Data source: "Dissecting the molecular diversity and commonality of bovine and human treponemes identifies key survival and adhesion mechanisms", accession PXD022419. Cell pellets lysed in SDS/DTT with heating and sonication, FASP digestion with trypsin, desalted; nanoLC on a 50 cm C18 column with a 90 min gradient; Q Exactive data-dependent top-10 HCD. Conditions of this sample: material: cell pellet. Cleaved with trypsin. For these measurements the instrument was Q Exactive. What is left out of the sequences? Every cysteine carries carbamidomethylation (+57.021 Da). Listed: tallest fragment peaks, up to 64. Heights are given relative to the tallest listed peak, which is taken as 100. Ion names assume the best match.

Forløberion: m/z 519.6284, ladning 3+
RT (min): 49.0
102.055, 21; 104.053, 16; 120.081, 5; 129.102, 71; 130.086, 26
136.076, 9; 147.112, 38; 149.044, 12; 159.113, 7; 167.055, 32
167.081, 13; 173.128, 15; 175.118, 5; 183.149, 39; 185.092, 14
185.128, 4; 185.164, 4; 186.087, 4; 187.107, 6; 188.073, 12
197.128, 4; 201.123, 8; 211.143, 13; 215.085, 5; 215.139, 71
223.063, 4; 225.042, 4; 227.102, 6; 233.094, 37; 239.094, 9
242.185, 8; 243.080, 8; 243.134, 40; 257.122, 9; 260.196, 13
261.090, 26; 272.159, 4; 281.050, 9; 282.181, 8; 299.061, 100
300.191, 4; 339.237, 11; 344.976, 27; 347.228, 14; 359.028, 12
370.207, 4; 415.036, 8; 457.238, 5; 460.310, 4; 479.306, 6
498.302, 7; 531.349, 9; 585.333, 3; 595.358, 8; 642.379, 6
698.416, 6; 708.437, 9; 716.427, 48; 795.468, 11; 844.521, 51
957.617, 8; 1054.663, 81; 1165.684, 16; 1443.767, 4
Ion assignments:
147.112  y1
260.196  y2
347.228  y3
460.310  y4
531.349  y5
716.427  y7
844.521  y8
479.306  y9^2
1054.663  y10
243.134  b2
129.102  y1-H2O
130.086  y1-NH3
242.185  y2-H2O
642.379  y6-NH3
698.416  y7-H2O
1165.684  y11-H2O
215.139  a2
173.128  int(LS-CO)
183.149  int(PL-CO)
185.128  int(AL)
186.087  int(GQ)
201.123  int(LS)
211.143  int(PL)
227.102  int(EP)
233.094  int(EM-CO)
243.080  int(EM-H2O)
257.122  int(GQA)
261.090  int(EM)
272.159  int(ALS)
339.237  int(PLK)
370.207  int(GQAL)
595.358  int(PLKGQA)
102.055  Imm-E
104.053  Imm-M
Shortlist: {"IEMEPLKGQALSIK": "99%"}
Modified residues: none
Error: -0.6 ppm